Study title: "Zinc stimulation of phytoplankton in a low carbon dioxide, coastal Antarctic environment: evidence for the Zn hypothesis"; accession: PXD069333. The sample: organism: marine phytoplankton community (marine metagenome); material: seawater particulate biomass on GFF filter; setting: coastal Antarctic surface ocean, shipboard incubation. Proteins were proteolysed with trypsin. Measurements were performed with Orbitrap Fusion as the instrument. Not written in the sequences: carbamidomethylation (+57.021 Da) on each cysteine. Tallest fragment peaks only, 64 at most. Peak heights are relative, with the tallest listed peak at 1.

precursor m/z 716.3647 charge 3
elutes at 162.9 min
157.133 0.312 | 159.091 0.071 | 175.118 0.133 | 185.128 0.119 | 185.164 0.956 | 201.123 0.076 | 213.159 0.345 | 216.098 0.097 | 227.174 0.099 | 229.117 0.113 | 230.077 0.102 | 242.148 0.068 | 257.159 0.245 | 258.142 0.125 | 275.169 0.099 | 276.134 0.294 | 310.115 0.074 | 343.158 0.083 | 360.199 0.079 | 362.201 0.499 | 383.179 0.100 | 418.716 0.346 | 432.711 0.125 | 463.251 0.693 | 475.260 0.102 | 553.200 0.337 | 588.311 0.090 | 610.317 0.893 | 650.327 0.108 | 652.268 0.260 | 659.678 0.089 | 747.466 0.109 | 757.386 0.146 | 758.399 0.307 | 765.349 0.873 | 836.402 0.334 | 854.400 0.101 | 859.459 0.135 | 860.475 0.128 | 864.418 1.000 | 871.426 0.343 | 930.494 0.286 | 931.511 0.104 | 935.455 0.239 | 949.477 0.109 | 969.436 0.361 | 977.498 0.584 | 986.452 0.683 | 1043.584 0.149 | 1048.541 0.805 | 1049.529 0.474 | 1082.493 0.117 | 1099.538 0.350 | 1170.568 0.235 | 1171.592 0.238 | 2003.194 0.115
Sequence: LVNEGHDVIALDNFFTSQK 99%
Modifications: none
Formula: C96H147N25O31
Theoretical neutral mass: 2146.0695 Da
Share of listed intensity explained: 69%
Bonds covered: 13 of 18
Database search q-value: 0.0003
Residues the ladder does not order: L1-V2, N3-H6, Q18-K19
Peak assignments:
275.169: y2
362.201: y3
463.251: y4
610.317: y5
757.386: y6
871.426: y7
986.452: y8
1099.538: y9
1170.568: y10
213.159: b2
650.327: b6
765.349: b7
383.179: b7(2+)
864.418: b8
432.711: b8(2+)
977.498: b9
1048.541: b10
257.159: y2-18
258.142: y2-17
854.400: y7-17
969.436: y8-17
185.164: a2
157.133: int(IA-28)
185.128: int(IA)
201.123: int(LD-28)
216.098: int(SQ)
229.117: int(LD)
230.077: int(DN)
310.115: int(GHD)
343.158: int(VNE)